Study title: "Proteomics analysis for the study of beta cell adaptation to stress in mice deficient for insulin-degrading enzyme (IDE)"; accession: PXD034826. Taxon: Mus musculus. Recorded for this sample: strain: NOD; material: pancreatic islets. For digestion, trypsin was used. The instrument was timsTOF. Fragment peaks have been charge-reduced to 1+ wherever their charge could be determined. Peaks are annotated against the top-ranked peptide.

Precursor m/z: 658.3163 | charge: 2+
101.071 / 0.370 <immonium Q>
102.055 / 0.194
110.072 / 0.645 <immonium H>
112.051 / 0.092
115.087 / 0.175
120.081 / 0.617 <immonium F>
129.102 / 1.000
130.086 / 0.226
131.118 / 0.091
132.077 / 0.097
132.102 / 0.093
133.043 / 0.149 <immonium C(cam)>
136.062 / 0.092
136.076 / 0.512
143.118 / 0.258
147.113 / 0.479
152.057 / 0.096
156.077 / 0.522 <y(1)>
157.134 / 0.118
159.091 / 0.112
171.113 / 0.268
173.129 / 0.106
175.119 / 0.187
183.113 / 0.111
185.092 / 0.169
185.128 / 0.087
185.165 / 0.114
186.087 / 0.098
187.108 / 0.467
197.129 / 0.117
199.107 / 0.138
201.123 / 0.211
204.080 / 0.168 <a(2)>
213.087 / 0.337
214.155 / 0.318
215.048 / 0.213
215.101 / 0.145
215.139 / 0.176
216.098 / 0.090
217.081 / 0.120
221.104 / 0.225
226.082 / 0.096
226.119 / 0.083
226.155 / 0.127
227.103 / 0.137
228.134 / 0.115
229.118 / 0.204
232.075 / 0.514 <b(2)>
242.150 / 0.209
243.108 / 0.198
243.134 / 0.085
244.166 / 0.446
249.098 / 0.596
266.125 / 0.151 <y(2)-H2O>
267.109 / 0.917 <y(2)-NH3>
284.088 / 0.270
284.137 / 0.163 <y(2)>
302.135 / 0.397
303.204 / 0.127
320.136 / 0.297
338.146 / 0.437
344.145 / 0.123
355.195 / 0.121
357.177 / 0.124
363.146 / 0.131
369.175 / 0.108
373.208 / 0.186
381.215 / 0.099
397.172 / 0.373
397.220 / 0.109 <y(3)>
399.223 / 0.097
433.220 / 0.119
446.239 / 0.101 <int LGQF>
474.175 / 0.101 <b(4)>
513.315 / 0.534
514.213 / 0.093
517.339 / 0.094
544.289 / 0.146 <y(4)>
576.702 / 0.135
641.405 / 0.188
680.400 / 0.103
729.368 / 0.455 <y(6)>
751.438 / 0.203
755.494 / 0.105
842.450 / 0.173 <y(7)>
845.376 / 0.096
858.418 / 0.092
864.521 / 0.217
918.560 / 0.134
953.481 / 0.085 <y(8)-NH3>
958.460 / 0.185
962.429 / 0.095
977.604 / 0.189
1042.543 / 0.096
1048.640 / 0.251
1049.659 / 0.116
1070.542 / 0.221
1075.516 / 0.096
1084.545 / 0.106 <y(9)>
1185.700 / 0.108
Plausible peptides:
1) AC[Carbamidomethyl]NQLGQFLQH (99%)
PTMs: carbamidomethylation on C2
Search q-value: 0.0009
Order taken from the database: A1-C2, N3-Q4, G6-Q7